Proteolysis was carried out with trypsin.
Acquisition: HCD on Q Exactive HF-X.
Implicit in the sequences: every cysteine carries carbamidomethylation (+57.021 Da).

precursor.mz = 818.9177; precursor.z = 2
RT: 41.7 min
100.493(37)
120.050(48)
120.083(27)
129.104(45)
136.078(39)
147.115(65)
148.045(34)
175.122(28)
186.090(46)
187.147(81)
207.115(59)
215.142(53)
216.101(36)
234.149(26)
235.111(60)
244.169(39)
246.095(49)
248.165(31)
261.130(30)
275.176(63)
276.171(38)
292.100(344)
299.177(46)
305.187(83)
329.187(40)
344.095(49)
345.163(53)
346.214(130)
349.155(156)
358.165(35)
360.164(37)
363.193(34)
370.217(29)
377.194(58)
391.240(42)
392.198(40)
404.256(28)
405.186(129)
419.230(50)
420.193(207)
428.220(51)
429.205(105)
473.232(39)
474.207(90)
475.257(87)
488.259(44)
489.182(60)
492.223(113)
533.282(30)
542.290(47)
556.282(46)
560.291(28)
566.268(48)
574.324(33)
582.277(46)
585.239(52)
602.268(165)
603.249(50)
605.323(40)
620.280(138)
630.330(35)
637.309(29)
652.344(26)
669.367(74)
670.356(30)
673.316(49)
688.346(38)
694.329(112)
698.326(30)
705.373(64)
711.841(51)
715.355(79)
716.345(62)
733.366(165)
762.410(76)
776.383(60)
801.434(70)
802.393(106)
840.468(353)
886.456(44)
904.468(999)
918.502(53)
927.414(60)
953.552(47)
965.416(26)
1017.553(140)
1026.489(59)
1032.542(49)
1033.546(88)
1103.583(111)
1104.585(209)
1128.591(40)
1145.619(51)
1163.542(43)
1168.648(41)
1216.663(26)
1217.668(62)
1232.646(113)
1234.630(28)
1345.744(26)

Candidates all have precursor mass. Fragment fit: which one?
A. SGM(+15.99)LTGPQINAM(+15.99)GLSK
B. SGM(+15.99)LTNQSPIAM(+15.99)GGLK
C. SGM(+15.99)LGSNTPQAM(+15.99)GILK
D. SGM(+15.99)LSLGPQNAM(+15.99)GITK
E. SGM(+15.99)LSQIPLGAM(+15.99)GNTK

Candidate E. How many b and y ions match? 6 for A, 6 for B, 4 for C, 7 for D and 14 for E.

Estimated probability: 99%
Ion assignments:
mz,ion
129.104,y(1)-H2O
147.115,y(1)
248.165,y(2)
292.100,b(3)
329.187,internal-LSQ
377.194,a(4)
405.186,b(4)
419.230,y(4)
428.220,b(5)-CH4SO
474.207,b(5)-H2O
492.223,b(5)
556.282,b(6)-CH4SO
566.268,y(5)
602.268,b(6)-H2O
603.249,b(6)-NH3
620.280,b(6)
630.330,y(7)-CH4SO
637.309,y(6)
669.367,b(7)-CH4SO
694.329,y(7)
705.373,a(7)
715.355,b(7)-H2O
716.345,b(7)-NH3
733.366,b(7)
840.468,y(9)-CH4SO
886.456,y(9)-H2O
904.468,y(9)
953.552,y(10)-CH4SO
1017.553,y(10)
1128.591,y(11)-NH3
1145.619,y(11)
1168.648,y(12)-CH4SO
1232.646,y(12)
1345.744,y(13)
Apparently also in the isolation window: AYNAIANGVGETAVSAK, 2+, precursor 818.42. Ions: b(2) 235.111, y(3) 305.187, b(3) 349.155, y(4) 404.256, b(4) 420.193, b(5) 533.282, y(8) 762.410, y(10) 918.502, y(11) 1032.542, y(12) 1103.583, y(13) 1216.663